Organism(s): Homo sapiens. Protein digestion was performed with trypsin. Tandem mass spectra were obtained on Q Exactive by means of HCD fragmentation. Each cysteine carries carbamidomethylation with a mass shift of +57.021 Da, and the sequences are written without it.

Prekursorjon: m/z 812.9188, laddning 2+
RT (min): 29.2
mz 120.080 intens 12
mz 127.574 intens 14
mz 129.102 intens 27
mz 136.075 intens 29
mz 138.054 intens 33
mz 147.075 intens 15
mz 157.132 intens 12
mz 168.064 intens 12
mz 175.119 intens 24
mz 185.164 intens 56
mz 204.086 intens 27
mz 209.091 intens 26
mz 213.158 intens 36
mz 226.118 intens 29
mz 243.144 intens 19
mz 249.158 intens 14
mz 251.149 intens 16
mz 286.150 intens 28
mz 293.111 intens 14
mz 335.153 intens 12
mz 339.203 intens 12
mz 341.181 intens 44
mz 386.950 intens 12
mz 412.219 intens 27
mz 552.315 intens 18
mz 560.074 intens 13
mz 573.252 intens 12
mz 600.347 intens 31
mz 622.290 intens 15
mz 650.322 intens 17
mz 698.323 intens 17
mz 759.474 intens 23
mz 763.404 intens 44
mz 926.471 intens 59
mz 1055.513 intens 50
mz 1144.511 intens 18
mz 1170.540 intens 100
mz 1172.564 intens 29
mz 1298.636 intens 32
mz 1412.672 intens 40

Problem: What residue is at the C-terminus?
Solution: Q (glutamine).

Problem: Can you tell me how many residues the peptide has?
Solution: Residues: 13.

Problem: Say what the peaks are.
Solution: y1+ +Q 147.08, y5+ 600.35, y6+ +Y 763.40, y7+ +Y 926.47, y8+ +E 1055.51, y9+ +D 1170.54, y10+ +K 1298.64, y11+ +N 1412.67, b2+ +VI 213.16, y3-H2O+ 339.20, y11-NH3++ 698.32, b5-H2O+ 552.32, b6-H2O++ 341.18, a2+ 185.16, internal-NK 243.14, internal-EY 293.11, imm. Y 136.08

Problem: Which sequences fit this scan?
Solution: VINKDEYYSRPLQ
Assignment confidence: very strong

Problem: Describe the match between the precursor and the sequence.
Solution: -1.6 ppm, based on a calculated m/z of 812.9201.

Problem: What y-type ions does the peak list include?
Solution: y1, y5, y6, y7, y8, y9, y10 and y11.

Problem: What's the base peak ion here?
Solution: m/z 1170.540 is assigned as y9+, that is, the last 9 residues (DEYYSRPLQ), charge 1+.